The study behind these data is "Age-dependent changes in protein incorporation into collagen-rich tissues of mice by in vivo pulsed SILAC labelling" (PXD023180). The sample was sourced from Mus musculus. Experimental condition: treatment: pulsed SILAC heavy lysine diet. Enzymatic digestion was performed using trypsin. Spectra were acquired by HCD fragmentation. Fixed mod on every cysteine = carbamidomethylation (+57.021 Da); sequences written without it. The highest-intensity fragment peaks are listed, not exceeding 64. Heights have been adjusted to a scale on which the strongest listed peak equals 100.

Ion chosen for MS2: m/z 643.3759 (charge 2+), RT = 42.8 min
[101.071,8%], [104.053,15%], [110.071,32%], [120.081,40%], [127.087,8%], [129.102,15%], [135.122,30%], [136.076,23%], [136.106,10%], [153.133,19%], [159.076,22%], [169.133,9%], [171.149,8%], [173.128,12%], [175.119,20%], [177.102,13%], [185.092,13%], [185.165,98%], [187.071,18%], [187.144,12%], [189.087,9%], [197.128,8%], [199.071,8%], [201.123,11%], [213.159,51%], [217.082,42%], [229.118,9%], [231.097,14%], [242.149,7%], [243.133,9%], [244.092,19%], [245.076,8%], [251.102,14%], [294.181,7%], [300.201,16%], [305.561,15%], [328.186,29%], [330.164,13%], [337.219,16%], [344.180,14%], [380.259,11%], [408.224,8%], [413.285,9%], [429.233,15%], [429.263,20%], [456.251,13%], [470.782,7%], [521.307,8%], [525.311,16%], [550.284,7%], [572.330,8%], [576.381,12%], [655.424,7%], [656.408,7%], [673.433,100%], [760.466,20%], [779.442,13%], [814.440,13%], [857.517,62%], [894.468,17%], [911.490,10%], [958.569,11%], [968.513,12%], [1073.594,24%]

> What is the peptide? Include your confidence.
VLDTPSPPVNLK(+6)
Estimated probability: 99%

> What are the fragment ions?
ion	m/z
y1-H2O	135.122
y1-NH3	136.106
y1	153.133
internal PV-CO	169.133
internal PS	185.092
a2	185.165
internal DT-CO	189.087
internal PV	197.128
internal DT-H2O	199.071
internal LD-CO	201.123
b2	213.159
internal DT	217.082
internal LD	229.118
internal PPV	294.181
b3	328.186
internal LDT	330.164
y6 2+	337.219
y3	380.259
internal PPVN	408.224
b4	429.233
y8 2+	429.263
y9-H2O 2+	470.782
internal PPVNL	521.307
y5	576.381
y6-NH3	656.408
y6	673.433
y7	760.466
y8	857.517
y9	958.569
y10	1073.594

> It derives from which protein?
Titin (Ttn, A2ASS6), residues 24819 to 24830 (shared; other genes: 1).

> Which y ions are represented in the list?
y1, y3, y5, y6, y7, y8, y9 and y10.